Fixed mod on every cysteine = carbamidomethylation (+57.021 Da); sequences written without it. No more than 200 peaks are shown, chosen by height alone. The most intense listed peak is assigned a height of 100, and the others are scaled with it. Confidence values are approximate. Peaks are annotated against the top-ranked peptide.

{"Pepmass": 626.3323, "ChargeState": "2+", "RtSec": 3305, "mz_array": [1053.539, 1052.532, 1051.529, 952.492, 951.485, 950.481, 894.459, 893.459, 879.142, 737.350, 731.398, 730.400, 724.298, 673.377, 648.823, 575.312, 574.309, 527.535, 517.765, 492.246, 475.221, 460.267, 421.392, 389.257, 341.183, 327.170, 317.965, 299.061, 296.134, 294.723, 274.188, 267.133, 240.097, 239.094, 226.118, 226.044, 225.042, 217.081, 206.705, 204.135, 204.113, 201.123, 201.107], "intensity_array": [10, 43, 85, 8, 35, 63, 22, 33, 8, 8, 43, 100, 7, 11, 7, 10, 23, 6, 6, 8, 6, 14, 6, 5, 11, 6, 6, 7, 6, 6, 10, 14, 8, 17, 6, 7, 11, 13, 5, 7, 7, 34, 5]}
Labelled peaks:
m/z 201.12: b2
m/z 274.19: y2
m/z 341.18: b4-H2O
m/z 460.27: y3
m/z 574.31: y4
m/z 575.31: y4 M+1
m/z 673.38: y5
m/z 730.40: y6
m/z 731.40: y6 M+1
m/z 893.46: y7
m/z 894.46: y7 M+1
m/z 950.48: y8
m/z 951.49: y8 M+1
m/z 952.49: y8 M+2
m/z 1051.53: y9
m/z 1052.53: y9 M+1
m/z 1053.54: y9 M+2
Candidates:
1. SLTGYGVNWVR (confidence 99%)
PTMs: none; Formula: C57H86N16O16; Theoretical neutral mass: 1250.6408 Da; Error: +7.4 ppm; Bond coverage: 8 of 10; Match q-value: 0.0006; Order not shown by the fragments: S1-L2, V10-R11

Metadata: The origin of the sample is Homo sapiens. Recorded for this sample: strain: HEK293T; material: cells; genotype: wild type. Digested with trypsin. Spectra were recorded on Q Exactive using HCD fragmentation.